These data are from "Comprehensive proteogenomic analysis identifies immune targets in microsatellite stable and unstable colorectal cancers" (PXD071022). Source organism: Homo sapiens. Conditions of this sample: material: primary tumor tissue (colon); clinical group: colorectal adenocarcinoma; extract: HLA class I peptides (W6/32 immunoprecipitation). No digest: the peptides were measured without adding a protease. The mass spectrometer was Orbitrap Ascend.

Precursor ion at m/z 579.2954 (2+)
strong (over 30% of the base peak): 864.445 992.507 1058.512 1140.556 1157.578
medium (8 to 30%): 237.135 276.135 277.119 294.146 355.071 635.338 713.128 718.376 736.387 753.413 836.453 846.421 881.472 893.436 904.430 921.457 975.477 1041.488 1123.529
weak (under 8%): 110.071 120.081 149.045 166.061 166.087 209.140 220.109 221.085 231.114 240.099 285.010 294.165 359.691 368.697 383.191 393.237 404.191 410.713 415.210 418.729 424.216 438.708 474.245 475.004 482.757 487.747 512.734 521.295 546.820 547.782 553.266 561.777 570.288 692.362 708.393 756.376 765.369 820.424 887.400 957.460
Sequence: VHRQNTQQF
Certainty: confident
Modifications: none
Theoretical neutral mass: 1156.5738 Da
Explained intensity: 71%
Protein match: Exportin-6 (XPO6, Q96QU8)
Protein positions: 642-650
Species: Homo sapiens
Measured neutral mass: 1156.576 Da
Order not shown by the fragments: none
Peak assignments:
110.071	imm H
120.081	imm F
166.087	y1+
209.140	a2+
237.135	b2+
276.135	y2-H2O+
277.119	y2-NH3+
294.146	y2+
294.165	int. HR
359.691	b6-H2O++
368.697	b6++
393.237	b3+
404.191	y3-H2O+
424.216	b7-NH3++
487.747	b8-H2O++
521.295	b4+
570.288	p-H2O++
635.338	b5+
708.393	a6+
718.376	b6-H2O+
736.387	b6+
836.453	a7+
864.445	b7+
904.430	y7-NH3+
921.457	y7+
975.477	b8-NH3+
992.507	b8+
1041.488	y8-NH3+
1058.512	y8+
1157.578	p+